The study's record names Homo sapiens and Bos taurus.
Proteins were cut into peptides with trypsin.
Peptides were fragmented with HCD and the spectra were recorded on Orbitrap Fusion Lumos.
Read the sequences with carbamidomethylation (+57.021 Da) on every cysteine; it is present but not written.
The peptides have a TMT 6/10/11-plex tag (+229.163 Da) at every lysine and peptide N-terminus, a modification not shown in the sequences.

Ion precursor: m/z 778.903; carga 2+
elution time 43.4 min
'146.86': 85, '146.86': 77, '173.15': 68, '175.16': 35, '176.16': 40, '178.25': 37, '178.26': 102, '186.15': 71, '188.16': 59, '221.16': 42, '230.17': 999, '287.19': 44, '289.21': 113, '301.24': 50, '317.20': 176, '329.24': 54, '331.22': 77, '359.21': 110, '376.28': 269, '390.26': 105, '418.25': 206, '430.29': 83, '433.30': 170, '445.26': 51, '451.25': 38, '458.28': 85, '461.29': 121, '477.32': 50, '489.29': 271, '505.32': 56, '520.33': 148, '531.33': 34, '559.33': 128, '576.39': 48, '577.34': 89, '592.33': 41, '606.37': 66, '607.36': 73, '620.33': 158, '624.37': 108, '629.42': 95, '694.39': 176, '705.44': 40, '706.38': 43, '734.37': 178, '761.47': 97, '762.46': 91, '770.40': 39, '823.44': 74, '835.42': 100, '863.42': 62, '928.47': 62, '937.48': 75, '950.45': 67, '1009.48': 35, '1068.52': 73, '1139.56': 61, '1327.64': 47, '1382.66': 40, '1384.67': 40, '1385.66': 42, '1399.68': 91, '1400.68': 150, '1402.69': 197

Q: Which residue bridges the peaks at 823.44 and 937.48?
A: A gap of 114.04 fits asparagine (N), residue mass 114.04.

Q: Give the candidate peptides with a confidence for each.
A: STAMNESSSGK, probability 99%

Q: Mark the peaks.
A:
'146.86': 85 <none>, '146.86': 77 <none>, '173.15': 68 <none>, '175.16': 35 <none>, '176.16': 40 <none>, '178.25': 37 <none>, '178.26': 102 <none>, '186.15': 71 <none>, '188.16': 59 <none>, '221.16': 42 <none>, '230.17': 999 <tag ion>, '287.19': 44 <none>, '289.21': 113 <a1>, '301.24': 50 <none>, '317.20': 176 <b1>, '329.24': 54 <none>, '331.22': 77 <none>, '359.21': 110 <none>, '376.28': 269 <y1>, '390.26': 105 <a2>, '418.25': 206 <b2>, '430.29': 83 <none>, '433.30': 170 <y2>, '445.26': 51 <none>, '451.25': 38 <none>, '458.28': 85 <none>, '461.29': 121 <a3>, '477.32': 50 <none>, '489.29': 271 <b3>, '505.32': 56 <none>, '520.33': 148 <y3>, '531.33': 34 <none>, '559.33': 128 <none>, '576.39': 48 <none>, '577.34': 89 <none>, '592.33': 41 <a4>, '606.37': 66 <none>, '607.36': 73 <y4>, '620.33': 158 <b4>, '624.37': 108 <none>, '629.42': 95 <none>, '694.39': 176 <y5>, '705.44': 40 <none>, '706.38': 43 <a5>, '734.37': 178 <b5>, '761.47': 97 <none>, '762.46': 91 <none>, '770.40': 39 <precursor-17(2+)>, '823.44': 74 <y6>, '835.42': 100 <a6>, '863.42': 62 <b6>, '928.47': 62 <none>, '937.48': 75 <y7>, '950.45': 67 <b7>, '1009.48': 35 <none>, '1068.52': 73 <y8>, '1139.56': 61 <y9>, '1327.64': 47 <none>, '1382.66': 40 <none>, '1384.67': 40 <none>, '1385.66': 42 <none>, '1399.68': 91 <none>, '1400.68': 150 <none>, '1402.69': 197 <none>

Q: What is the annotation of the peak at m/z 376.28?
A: Ion: y1. m/z: 376.28. Corresponds to the last residue (K), charge 1+.